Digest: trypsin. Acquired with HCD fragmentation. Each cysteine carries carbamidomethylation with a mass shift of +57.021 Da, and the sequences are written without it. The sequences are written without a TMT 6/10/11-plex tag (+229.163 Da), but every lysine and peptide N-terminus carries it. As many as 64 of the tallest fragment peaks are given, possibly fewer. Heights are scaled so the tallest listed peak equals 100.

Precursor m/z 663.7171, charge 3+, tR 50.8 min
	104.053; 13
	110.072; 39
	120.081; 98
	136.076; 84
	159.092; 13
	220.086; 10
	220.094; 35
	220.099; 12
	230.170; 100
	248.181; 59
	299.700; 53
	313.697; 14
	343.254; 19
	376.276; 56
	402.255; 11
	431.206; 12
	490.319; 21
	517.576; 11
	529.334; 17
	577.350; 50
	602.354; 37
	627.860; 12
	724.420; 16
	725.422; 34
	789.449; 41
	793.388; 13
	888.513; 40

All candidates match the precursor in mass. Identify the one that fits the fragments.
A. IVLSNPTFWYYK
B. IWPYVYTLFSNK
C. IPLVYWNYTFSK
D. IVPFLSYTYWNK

It's B: IWPYVYTLFSNK.

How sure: high, 99%
Peak labels:
  120.08 immonium F
  136.08 immonium Y
  159.09 immonium W
  230.17 intact tag
  343.25 b_1
  376.28 y_1
  490.32 y_2
  529.33 b_2
  577.35 y_3
  724.42 y_4
  789.45 b_4
  888.51 b_5